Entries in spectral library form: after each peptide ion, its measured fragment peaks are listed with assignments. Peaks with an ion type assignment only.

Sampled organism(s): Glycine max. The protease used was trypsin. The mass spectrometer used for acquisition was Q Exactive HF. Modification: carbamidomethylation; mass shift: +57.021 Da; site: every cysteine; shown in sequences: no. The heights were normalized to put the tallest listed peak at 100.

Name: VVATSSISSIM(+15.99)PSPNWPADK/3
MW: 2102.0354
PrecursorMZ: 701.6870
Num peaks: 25
147.112 37 y1
157.097 8 internal-PS-CO
159.091 46 immonium W
171.112 10 internal-VA
171.149 80 a2
173.091 19 internal-AT
173.128 15 internal-SI-CO
183.113 19 internal-SI-H2O
185.092 9 internal-PS
199.144 57 b2
201.123 25 internal-SI
212.102 27 internal-PN
244.130 8 y2-H2O
262.139 29 y2
270.182 17 b3
284.123 10 internal-PAD
333.175 7 y3
396.189 9 internal-PSPN
398.183 16 internal-PNW
412.217 8 y4-H2O
430.229 100 y4
582.268 20 internal-PSPNW
616.311 30 y5
827.404 72 y7
1011.487 83 y9
P(correct): 99%

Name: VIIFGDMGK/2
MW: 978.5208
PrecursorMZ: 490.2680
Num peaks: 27
72.082 42 immonium V
84.081 5 immonium K-NH3
86.097 100 immonium L/I
104.053 4 immonium M
120.081 13 immonium F
129.102 7 y1-H2O
130.086 3 y1-NH3
147.113 6 y1
185.165 74 a2
186.123 4 y2-H2O
199.181 4 internal-II-CO
204.134 17 y2
213.160 31 b2
227.176 2 internal-II
233.165 7 internal-IF-CO
261.159 5 internal-IF
320.124 12 internal-FGD
326.243 1 b3
335.174 19 y3
361.117 1 internal-GDMG
432.187 2 y4-H2O
433.209 5 internal-IFGD
450.202 4 y4
451.163 2 internal-FGDM
507.224 15 y5
654.290 23 y6
767.375 20 y7
P(correct): 99%

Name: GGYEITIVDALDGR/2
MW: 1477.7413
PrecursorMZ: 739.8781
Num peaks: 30
102.055 3 immonium E
136.076 100 immonium Y
158.092 4 y1-NH3
175.119 6 y1
187.144 4 internal-IT-CO
193.097 5 internal-GY-CO
197.128 4 internal-IT-H2O
215.139 10 internal-IT
221.092 3 internal-GY
232.140 51 y2
243.133 3 internal-EI
250.118 3 a3
265.118 3 internal-YE-CO
278.113 27 b3
293.113 22 internal-YE
330.140 3 y3-NH3
347.167 6 y3
350.134 4 internal-GYE
379.161 12 a4
407.155 20 b4
460.252 3 y4
531.288 30 y5
603.276 5 b6-H2O
621.285 3 b6
646.314 17 y6
745.382 34 y7
858.466 20 y8
959.514 45 y9
1072.598 14 y10
1201.635 5 y11
P(correct): 99%

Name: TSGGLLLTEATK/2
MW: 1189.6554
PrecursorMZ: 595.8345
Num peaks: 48
84.045 6 immonium E-H2O
84.081 9 immonium K-NH3
86.097 55 immonium L/I
117.066 3 internal-SG-CO
129.102 13 y1-H2O
130.086 7 y1-NH3
143.118 5 internal-GL-CO
145.061 12 internal-SG
147.113 12 y1
161.092 100 a2
171.076 21 b2-H2O
171.113 3 internal-GL
184.072 3 internal-SGG-H2O
189.087 55 b2
199.181 10 internal-LL-CO
202.082 16 internal-SGG
215.139 5 internal-LT
227.175 8 internal-LL
228.098 25 b3-H2O
228.134 17 internal-GGL
230.149 3 y2-H2O
231.098 5 internal-TE
248.160 24 y2
284.198 5 internal-GLL
285.119 11 b4-H2O
302.134 11 internal-TEA
303.130 18 b4
315.165 13 internal-SGGL
319.197 29 y3
328.222 3 internal-LLT
341.218 10 internal-GGLL
388.219 14 a5
398.202 13 b5-H2O
403.183 3 internal-TEAT
415.216 6 internal-LTEA
416.214 12 b5
430.229 7 y4-H2O
448.239 21 y4
511.286 5 b6-H2O
529.299 3 b6
531.276 2 y5-H2O
549.288 51 y5
644.356 6 y6-H2O
662.371 61 y6
775.455 52 y7
888.539 9 y8
945.560 14 y9
1002.580 38 y10
P(correct): 99%